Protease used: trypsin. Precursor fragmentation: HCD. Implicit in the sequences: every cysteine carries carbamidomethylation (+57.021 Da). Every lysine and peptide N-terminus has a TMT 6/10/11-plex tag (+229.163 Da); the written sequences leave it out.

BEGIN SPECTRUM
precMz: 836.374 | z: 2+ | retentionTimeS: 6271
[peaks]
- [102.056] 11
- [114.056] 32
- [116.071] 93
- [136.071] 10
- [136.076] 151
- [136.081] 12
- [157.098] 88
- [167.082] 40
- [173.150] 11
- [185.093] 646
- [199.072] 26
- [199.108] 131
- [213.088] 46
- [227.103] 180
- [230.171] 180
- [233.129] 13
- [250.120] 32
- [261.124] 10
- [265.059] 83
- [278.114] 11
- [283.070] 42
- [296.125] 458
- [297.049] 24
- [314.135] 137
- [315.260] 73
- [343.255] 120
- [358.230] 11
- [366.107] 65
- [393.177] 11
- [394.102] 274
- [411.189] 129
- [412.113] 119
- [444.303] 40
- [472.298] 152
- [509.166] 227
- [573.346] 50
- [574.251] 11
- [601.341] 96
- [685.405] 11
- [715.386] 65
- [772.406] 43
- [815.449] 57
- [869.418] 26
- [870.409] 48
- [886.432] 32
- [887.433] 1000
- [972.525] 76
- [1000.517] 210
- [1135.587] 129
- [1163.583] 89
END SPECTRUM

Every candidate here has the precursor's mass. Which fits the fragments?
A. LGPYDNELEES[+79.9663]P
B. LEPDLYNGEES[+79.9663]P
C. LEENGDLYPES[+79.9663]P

Answer C: LEENGDLYPES[+79.9663]P.

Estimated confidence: secure, 99%
Fragment annotation:
- E immonium, 102.056
- y1, 116.071
- Y immonium, 136.076
- y2-H3PO4, 185.093
- int(PE-CO), 199.108
- int(PE), 227.103
- cleaved tag, 230.171
- int(YP-CO), 233.129
- int(YP), 261.124
- y2-H2O, 265.059
- y2, 283.070
- int(ES[+79.9663]), 297.049
- y3-H3PO4, 314.135
- a1, 315.260
- b1, 343.255
- y3-H2O, 394.102
- y4-H3PO4, 411.189
- y3, 412.113
- a2, 444.303
- b2, 472.298
- y4, 509.166
- a3, 573.346
- y5-H3PO4, 574.251
- b3, 601.341
- b4, 715.386
- b5, 772.406
- b6-H2O, 869.418
- b6-NH3, 870.409
- b6, 887.433
- a7, 972.525
- b7, 1000.517
- a8, 1135.587
- b8, 1163.583